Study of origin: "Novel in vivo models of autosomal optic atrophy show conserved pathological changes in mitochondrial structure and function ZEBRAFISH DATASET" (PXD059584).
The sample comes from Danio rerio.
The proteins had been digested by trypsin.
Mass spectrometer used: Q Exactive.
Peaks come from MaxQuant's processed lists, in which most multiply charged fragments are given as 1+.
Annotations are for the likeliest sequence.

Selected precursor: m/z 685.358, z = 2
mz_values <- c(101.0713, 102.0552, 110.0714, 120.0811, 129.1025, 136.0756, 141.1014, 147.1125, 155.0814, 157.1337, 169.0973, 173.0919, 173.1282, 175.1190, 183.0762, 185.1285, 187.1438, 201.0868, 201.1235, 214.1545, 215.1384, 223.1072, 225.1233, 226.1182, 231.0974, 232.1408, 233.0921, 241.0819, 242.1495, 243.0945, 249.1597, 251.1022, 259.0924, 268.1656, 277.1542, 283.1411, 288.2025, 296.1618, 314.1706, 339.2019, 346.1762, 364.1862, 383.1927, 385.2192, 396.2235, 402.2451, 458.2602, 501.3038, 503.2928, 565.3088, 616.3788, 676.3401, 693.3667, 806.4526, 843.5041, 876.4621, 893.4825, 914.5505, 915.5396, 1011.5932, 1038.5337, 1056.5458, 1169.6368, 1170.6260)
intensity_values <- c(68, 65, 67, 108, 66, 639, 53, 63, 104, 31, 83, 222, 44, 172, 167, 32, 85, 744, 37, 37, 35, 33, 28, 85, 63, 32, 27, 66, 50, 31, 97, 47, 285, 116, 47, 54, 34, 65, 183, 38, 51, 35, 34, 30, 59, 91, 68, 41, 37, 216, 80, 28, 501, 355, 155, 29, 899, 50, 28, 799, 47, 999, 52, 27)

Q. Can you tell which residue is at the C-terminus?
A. That is arginine (R).

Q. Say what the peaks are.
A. y8 = 1056.5458, y7 = 893.4825, b2 = 201.0868, imm(Y) = 136.0756, y5 = 693.3667, y6 = 806.4526, a2 = 173.0919, y4 = 565.3088, b3 = 314.1706, y1 = 175.1190, b2-H2O = 183.0762, internal-IY-CO = 249.1597, y3 = 402.2451, imm(Q) = 101.0713, b3-H2O = 296.1618, a1 = 102.0552, y9 = 1169.6368, internal-IYS-H2O = 346.1762, internal-IQ = 242.1495, internal-YS = 251.1022, y8-H2O = 1038.5337, internal-IY = 277.1542, internal-SI-CO = 173.1282, internal-IQ-CO = 214.1545, internal-SI = 201.1235, internal-IYS = 364.1862, y2 = 288.2025, internal-YS-CO = 223.1072, internal-AI = 185.1285, internal-AI-CO = 157.1337, y3-NH3 = 385.2192, y7-NH3 = 876.4621, y5-NH3 = 676.3401, internal-YS-H2O = 233.0921

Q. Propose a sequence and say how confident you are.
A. EAIYSIQYNIR (0.99)

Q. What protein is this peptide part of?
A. Myosin heavy chain, fast skeletal muscle (zgc:66156, A0AB32TF38), residues 812 to 822 (other genes whose proteins hold it: 2).

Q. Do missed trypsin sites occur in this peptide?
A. The peptide contains none.